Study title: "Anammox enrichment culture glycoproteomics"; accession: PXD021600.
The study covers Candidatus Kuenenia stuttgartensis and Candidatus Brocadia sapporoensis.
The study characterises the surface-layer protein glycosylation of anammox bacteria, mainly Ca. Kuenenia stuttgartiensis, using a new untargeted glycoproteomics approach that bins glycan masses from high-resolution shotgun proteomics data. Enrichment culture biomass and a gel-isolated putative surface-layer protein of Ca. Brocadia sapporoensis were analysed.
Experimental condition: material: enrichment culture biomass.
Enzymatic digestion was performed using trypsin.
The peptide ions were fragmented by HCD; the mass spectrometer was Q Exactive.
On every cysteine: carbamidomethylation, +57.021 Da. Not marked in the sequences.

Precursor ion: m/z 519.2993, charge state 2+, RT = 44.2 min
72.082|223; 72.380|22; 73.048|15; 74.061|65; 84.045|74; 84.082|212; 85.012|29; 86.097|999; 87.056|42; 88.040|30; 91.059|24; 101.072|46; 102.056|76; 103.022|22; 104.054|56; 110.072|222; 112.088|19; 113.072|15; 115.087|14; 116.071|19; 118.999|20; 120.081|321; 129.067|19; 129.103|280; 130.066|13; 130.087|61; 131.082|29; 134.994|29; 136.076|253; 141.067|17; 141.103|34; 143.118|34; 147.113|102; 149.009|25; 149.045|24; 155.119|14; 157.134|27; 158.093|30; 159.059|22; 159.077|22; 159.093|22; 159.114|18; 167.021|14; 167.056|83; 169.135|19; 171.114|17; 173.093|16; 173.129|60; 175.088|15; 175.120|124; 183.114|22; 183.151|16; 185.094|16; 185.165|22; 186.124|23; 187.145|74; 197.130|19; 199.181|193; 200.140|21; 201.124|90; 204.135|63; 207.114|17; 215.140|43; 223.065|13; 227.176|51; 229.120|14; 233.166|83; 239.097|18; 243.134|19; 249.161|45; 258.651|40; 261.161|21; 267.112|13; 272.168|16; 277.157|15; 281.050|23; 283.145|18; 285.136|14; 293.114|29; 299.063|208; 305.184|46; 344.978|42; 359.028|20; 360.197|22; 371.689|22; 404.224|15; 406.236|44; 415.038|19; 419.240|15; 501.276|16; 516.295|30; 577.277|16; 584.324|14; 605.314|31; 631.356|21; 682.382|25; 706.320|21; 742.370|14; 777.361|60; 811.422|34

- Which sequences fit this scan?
  IIEYITTGK
Estimated confidence: near certain

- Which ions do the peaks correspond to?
  Imm-T: 74.061
Imm-E-H2O: 84.045
Imm-K-NH3: 84.082
Imm-L/I: 86.097
Imm-E: 102.056
y1-H2O: 129.103
y1-NH3: 130.087
Imm-Y: 136.076
y1: 147.113
y2-H2O: 186.124
a2: 199.181
y2: 204.135
b2: 227.176
y3: 305.184
y4: 406.236
b4-H2O: 501.276
y6: 682.382
y7: 811.422

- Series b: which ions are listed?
  b2.

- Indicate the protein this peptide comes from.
  DNA polymerase beta (polX, Q1Q353, Kuenenia stuttgartiensis), residues 67 to 75.

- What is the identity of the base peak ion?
  Assignment for m/z 86.097: Imm-L/I, i.e. the immonium ion of leucine or isoleucine.

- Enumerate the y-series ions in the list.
  y1, y2, y3, y4, y6 and y7.